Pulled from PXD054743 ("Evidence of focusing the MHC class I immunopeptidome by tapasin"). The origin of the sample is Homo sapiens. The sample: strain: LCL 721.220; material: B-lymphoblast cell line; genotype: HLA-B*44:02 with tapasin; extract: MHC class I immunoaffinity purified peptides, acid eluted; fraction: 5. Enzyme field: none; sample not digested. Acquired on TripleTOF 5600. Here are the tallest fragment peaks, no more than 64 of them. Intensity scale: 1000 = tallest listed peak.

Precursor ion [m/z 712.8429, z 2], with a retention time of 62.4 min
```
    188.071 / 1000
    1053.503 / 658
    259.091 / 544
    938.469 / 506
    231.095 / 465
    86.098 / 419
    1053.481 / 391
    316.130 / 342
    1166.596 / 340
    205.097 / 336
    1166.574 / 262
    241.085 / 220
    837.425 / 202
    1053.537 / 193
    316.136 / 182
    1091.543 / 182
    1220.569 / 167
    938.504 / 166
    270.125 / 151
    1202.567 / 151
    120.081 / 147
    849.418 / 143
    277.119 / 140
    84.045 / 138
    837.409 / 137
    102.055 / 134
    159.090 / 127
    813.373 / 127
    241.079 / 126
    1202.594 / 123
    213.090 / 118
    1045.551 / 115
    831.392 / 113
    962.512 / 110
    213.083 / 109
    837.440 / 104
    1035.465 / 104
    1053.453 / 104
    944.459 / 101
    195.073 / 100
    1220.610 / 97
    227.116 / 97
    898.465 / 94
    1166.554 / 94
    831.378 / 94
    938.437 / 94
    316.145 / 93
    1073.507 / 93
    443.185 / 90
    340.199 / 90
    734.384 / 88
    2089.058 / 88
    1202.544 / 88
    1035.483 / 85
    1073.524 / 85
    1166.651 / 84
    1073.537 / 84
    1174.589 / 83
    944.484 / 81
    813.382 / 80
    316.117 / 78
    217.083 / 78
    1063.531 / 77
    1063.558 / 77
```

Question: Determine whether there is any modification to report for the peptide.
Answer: No, nothing to report.

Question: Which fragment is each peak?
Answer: {"205.10": "y1", "837.43": "y6", "938.47": "y7", "1053.50": "y8", "1166.57": "y9", "259.09": "b2", "831.38": "b7", "944.46": "b8", "1091.54": "b9", "1220.57": "b10", "316.13": "y2-H2O", "1035.48": "y8-H2O", "241.08": "b2-H2O", "813.37": "b7-H2O", "1073.52": "b9-H2O", "1202.57": "b10-H2O", "102.06": "a1", "231.10": "a2", "1063.53": "a9", "217.08": "internal-DT", "277.12": "internal-FE", "84.05": "Imm-E-H2O", "86.10": "Imm-L/I", "120.08": "Imm-F", "159.09": "Imm-W"}

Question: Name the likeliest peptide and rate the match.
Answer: EEIDTSRLFEW (firm)

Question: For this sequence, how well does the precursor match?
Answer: The theoretical value, m/z 712.8383, yields a relative error of +6.5 ppm.